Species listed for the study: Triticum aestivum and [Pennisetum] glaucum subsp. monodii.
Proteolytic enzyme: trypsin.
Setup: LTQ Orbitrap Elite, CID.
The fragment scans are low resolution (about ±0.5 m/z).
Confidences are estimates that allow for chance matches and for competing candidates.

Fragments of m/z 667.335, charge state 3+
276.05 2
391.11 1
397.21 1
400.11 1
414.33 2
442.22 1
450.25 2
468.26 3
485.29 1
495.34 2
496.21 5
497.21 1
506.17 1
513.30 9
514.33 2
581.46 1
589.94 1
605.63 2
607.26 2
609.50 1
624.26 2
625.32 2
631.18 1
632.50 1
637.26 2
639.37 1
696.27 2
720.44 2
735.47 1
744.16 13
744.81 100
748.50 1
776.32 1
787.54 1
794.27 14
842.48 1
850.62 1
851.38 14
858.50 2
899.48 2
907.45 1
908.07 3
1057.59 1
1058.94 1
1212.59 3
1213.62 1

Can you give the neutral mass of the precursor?
Neutral mass = 3 × (m/z − 1.00728) = 1998.983 Da.

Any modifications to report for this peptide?
None to report.

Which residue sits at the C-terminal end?
Arginine, R.

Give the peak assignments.
y13++	744.81
y14++	794.27
y15++	851.38
b5	513.30
b5-NH3	496.21
b9-H2O++	468.26
y2	276.05
y16+++	605.63
b5 13C	514.33
y6	720.44
b5-NH3 13C	497.21

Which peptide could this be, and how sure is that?
ADLNVPLDDAQKITDDTR - near certain

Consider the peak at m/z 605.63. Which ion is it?
m/z: 605.63 | Ion: y16+++ | Description: the last 16 residues (LNVPLDDAQKITDDTR), charge 3+

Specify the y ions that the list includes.
y2, y6, y13, y14, y15 and y16.

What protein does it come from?
Phosphoglycerate kinase, cytosolic (P12783, Triticum aestivum), residues 24 to 41; it is shared, with other genes numbering 3.